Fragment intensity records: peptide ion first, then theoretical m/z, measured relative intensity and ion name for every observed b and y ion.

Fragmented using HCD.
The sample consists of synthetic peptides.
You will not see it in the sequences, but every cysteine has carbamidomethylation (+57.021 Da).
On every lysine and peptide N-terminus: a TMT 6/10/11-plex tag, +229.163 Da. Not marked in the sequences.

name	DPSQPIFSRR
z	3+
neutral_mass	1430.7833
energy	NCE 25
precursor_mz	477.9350
peak_mz | RelativeIntensity % | Annotation
175.119 | 17 | y1
283.164 | 3 | y4(2+)
345.197 | 58 | b1
388.232 | 30 | y6(2+)
418.252 | 5 | y3
442.250 | 4 | b2
452.262 | 3 | y7(2+)
529.282 | 14 | b3
544.304 | 100 | y9(2+)
565.320 | 17 | y4
629.343 | 20 | b9(2+)
657.341 | 37 | b4
678.405 | 3 | y5
775.457 | 11 | y6
867.477 | 2 | b6
//

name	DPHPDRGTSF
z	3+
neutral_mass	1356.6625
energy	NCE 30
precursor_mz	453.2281
peak_mz | RelativeIntensity % | Annotation
166.086 | 3 | y1
253.118 | 1 | y2
290.158 | 3 | b3(2+)
345.197 | 100 | b1
390.188 | 10 | y7(2+)
442.250 | 6 | b2
458.717 | 11 | y8(2+)
507.244 | 29 | y9(2+)
567.289 | 1 | y5
579.309 | 4 | b3
682.315 | 1 | y6
779.368 | 38 | y7
//

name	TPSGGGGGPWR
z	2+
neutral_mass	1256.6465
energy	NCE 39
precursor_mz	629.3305
peak_mz | RelativeIntensity % | Annotation
175.119 | 39 | y1
331.218 | 100 | b1
361.198 | 1 | y2
458.251 | 4 | y3
464.225 | 7 | y10(2+)
572.324 | 4 | b4
686.367 | 7 | b6
743.389 | 14 | b7
800.410 | 37 | b8
830.390 | 13 | y9
897.463 | 2 | b9
927.443 | 84 | y10
1083.542 | 5 | b10
//

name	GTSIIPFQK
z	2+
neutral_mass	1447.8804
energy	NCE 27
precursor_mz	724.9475
peak_mz | RelativeIntensity % | Annotation
287.192 | 4 | b1
376.276 | 15 | y1
388.239 | 8 | b2
475.271 | 7 | b3
504.334 | 4 | y2
588.355 | 28 | b4
651.403 | 3 | y3
701.440 | 87 | b5
748.456 | 100 | y4
861.540 | 14 | y5
945.561 | 6 | b7
1061.656 | 5 | y7
1073.619 | 5 | b8
//

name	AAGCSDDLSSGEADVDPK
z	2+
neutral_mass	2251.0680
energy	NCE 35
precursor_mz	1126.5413
peak_mz | RelativeIntensity % | Annotation
301.207 | 8 | b1
372.244 | 5 | b2
376.276 | 7 | y1
429.266 | 2 | b3
473.328 | 100 | y2
588.355 | 3 | y3
589.297 | 3 | b4
676.329 | 1 | b5
687.424 | 3 | y4
791.356 | 9 | b6
873.488 | 1 | y6
906.382 | 17 | b7
1019.467 | 5 | b8
1106.499 | 4 | b9
1146.584 | 2 | y9
1233.616 | 2 | y10
1250.552 | 2 | b11
1346.700 | 2 | y11
1379.595 | 2 | b12
1450.632 | 1 | b13
1565.659 | 5 | b14
1779.754 | 11 | b16
//

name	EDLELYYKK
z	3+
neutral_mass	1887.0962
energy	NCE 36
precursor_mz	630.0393
peak_mz | RelativeIntensity % | Annotation
359.213 | 22 | b1
376.276 | 44 | y1
448.802 | 22 | y3(2+)
474.240 | 100 | b2
530.334 | 22 | y4(2+)
586.876 | 44 | y5(2+)
587.324 | 11 | b3
651.397 | 22 | y6(2+)
707.939 | 67 | y7(2+)
716.366 | 78 | b4
733.534 | 11 | y2
756.921 | 33 | b8(2+)
765.453 | 33 | y8(2+)
829.450 | 44 | b5
896.597 | 22 | y3
992.514 | 33 | b6
1059.660 | 22 | y4
1155.577 | 11 | b7
//

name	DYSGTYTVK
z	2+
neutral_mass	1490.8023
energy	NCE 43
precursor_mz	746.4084
peak_mz | RelativeIntensity % | Annotation
345.197 | 100 | b1
376.276 | 56 | y1
475.344 | 18 | y2
508.260 | 22 | b2
576.392 | 14 | y3
595.292 | 15 | b3
652.314 | 16 | b4
739.455 | 7 | y4
753.362 | 20 | b5
840.503 | 2 | y5
897.524 | 4 | y6
916.425 | 9 | b6
984.556 | 3 | y7
1017.473 | 7 | b7
1116.541 | 2 | b8
1147.620 | 3 | y8
//

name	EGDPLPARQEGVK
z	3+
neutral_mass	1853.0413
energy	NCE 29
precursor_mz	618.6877
peak_mz | RelativeIntensity % | Annotation
359.213 | 3 | b1
376.276 | 7 | y1
416.234 | 2 | b2
475.344 | 1 | y2
531.261 | 69 | b3
532.366 | 8 | y3
533.298 | 2 | b8(2+)
557.333 | 6 | y8(2+)
628.314 | 4 | b4
661.408 | 4 | y4
662.401 | 100 | y10(2+)
741.398 | 9 | b5
748.425 | 2 | y12(2+)
789.467 | 4 | y5
1113.658 | 2 | y8
//

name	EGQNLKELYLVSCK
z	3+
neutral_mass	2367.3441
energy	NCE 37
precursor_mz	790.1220
peak_mz | RelativeIntensity % | Annotation
359.213 | 22 | b1
376.276 | 52 | y1
416.234 | 9 | b2
536.306 | 26 | y2
544.293 | 13 | b3
564.843 | 35 | b6(2+)
623.338 | 83 | y3
629.364 | 100 | b7(2+)
658.336 | 22 | b4
685.906 | 65 | b8(2+)
722.407 | 48 | y4
767.438 | 87 | b9(2+)
771.420 | 17 | b5
799.473 | 4 | y9(2+)
823.980 | 65 | b10(2+)
835.491 | 43 | y5
873.514 | 35 | b11(2+)
917.030 | 9 | b12(2+)
998.554 | 35 | y6
1005.577 | 17 | y13(2+)
1111.638 | 17 | y7
1240.681 | 17 | y8
1257.720 | 9 | b7
1370.804 | 4 | b8
1533.868 | 9 | b9
//